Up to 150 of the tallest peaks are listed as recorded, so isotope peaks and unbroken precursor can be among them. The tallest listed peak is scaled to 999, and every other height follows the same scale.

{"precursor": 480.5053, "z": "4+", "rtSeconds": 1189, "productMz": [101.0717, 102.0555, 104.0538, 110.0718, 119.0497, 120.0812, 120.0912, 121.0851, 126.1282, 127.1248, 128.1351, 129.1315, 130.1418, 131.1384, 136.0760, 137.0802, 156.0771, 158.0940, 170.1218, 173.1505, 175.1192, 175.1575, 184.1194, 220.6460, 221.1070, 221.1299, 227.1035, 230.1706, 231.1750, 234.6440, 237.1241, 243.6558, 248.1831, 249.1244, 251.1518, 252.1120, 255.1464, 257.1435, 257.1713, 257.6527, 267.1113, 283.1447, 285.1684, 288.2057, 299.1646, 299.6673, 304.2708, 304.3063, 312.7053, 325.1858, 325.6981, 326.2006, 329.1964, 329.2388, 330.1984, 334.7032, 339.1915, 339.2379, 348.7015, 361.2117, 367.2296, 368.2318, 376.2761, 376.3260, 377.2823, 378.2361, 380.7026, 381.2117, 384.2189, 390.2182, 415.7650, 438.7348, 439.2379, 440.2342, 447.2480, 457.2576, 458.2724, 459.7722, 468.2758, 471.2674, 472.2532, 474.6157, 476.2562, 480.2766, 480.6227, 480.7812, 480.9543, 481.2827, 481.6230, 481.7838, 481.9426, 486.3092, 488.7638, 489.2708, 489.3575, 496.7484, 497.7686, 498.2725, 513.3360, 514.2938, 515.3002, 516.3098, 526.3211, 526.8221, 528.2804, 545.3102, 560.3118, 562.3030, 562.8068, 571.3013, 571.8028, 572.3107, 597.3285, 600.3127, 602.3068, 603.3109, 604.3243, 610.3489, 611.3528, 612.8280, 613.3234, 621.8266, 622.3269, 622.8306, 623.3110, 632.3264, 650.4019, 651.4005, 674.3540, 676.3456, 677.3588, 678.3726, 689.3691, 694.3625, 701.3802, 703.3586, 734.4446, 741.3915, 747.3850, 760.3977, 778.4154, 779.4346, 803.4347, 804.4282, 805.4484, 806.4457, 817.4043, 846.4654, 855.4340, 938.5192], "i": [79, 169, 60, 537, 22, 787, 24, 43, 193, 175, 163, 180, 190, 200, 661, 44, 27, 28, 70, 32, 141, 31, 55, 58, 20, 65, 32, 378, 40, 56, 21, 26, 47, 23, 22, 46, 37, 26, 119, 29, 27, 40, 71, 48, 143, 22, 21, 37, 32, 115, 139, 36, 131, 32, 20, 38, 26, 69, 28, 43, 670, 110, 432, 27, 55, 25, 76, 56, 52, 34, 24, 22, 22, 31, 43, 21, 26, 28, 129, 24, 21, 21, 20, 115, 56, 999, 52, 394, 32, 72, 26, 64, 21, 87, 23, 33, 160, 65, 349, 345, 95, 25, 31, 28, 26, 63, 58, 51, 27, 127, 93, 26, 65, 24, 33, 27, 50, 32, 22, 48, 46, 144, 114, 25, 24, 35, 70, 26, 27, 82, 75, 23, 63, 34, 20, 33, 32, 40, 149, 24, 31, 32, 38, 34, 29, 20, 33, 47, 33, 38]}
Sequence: (+229.16)-HFYTFTNEHHK(+229.16)
Probability correct: 99%
Modified residues: a TMT 6/10/11-plex tag on the N-terminus and a TMT 6/10/11-plex tag on K11
Formula: C84[13C]8H129N21[15N]2O22
Theoretical neutral mass: 1917.9892 Da
Precursor error: +1.5 ppm
Explained intensity: 59%
Backbone bonds with an ion: 10 of 10
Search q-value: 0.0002
Protein match: DIS3 homolog, exosome endoribonuclease and 3'-5' exoribonuclease (Dis3, F7EPZ4)
Protein positions: 188-198
Order not fixed by the main ion series: none
Explained peaks: 102.0555 [immonium E], 110.0718 [immonium H], 120.0812 [immonium F], 121.0851 [immonium F isotope], 126.1282 [reporter ion], 127.1248 [reporter ion], 128.1351 [reporter ion], 129.1315 [reporter ion], 130.1418 [reporter ion], 131.1384 [reporter ion], 136.0760 [immonium Y], 137.0802 [immonium Y isotope], 184.1194 [b1++], 221.1299 [internal-TF-CO], 230.1706 [tag ion], 231.1750 [tag ion isotope], 249.1244 [internal-TF], 257.1713 [y2++], 257.6527 [b2++], 267.1113 [internal-EH], 325.6981 [y3++], 326.2006 [y3++ isotope], 339.2379 [a1+], 367.2296 [b1+], 368.2318 [b1+ isotope], 376.2761 [y1+], 377.2823 [y1+ isotope], 380.7026 [b4-H2O++], 381.2117 [y4-H2O++], 390.2182 [y4++], 438.7348 [y5-NH3++], 439.2379 [y5-NH3++ isotope], 447.2480 [y5++], 476.2562 [prec-NH3++++], 486.3092 [a2+], 488.7638 [y6-H2O++], 497.7686 [y6++], 498.2725 [y6++ isotope], 513.3360 [y2+], 514.2938 [b2+], 515.3002 [b2+ isotope], 562.3030 [y7-H2O++], 562.8068 [y7-H2O++ isotope], 571.3013 [y7++], 571.8028 [y7++ isotope], 612.8280 [y8-H2O++], 621.8266 [y8++], 622.3269 [y8++ isotope], 622.8306 [y8++ 2nd isotope], 650.4019 [y3+], 651.4005 [y3+ isotope], 677.3588 [b3+], 694.3625 [y9-H2O++], 703.3586 [y9++], 760.3977 [b4-H2O+], 778.4154 [b4+], 779.4346 [y4+]

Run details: The sample derives from Rattus norvegicus. Conditions of this sample: material: adenohypophysis; multiplexed conditions: negative control and GnRH (gonadorelin) treated. The proteins had been digested by trypsin. Recorded with HCD fragmentation (instrument: Q Exactive HF).